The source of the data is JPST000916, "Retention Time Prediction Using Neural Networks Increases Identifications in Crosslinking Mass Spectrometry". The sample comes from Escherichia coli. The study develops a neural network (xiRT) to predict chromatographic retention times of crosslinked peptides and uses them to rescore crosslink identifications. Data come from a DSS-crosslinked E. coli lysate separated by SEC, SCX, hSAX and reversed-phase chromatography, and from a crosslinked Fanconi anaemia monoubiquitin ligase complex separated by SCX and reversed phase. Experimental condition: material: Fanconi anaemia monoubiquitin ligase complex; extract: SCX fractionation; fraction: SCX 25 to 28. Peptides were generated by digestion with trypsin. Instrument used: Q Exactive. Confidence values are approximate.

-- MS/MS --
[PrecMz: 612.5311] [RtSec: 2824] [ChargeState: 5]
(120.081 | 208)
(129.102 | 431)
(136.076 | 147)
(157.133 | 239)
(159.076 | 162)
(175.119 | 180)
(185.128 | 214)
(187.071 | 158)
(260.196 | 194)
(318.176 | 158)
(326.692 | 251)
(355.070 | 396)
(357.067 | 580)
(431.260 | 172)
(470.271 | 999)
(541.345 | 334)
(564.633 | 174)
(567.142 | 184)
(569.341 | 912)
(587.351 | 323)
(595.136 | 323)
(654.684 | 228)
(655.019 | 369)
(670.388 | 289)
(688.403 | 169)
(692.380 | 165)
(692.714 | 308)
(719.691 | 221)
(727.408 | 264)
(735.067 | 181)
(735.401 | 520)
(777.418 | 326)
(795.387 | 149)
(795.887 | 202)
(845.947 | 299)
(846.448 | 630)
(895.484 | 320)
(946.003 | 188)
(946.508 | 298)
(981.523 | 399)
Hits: {"RIEAVTGEGAIATVHADSDRLSEVAHLLK": 0.90}
Monoisotopic mass: 3057.6207 Da; Share of listed intensity explained: 68%; Protein: Alanine--tRNA ligase (alaS, P00957); Residues: 694-722; Species: Escherichia coli; Observed mass: 3057.619 Da; Order taken from the database: R1-A4, G9-A10, A16-D17, S18-L27, L28-K29
Fragment matches:
260.196: y2
777.418: y14²⁺
845.947: y15²⁺
895.484: y16²⁺
946.003: y17²⁺
981.523: y18²⁺
654.684: y18³⁺
692.380: y19³⁺
735.067: y21³⁺
470.271: b4
569.341: b5
670.388: b6
727.408: b7
846.448: b17²⁺
564.633: b17³⁺
129.102: y1-H2O
326.692: b6-H2O²⁺
541.345: a5
157.133: int. AI-CO
159.076: int. TG
185.128: int. AI
187.071: int. GE
655.019: y18³⁺+i
692.714: y19³⁺+i
946.508: y17²⁺+i